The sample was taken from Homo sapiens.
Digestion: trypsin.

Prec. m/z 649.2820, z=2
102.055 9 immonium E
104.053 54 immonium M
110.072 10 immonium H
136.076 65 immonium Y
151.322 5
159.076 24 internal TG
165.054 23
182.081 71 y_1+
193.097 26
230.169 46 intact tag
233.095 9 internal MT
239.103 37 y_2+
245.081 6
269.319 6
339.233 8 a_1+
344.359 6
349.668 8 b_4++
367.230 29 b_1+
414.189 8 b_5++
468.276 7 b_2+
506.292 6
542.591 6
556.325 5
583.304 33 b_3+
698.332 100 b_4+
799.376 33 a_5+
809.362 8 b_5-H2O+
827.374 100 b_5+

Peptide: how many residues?
9 residues.

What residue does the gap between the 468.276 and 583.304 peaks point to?
Subtraction gives 115.028, which matches the residue mass of aspartate (D) (115.027).

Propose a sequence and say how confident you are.
(+229.16)-HTDDEMTGY
Chance of being right: 0.99
Could also be: nothing close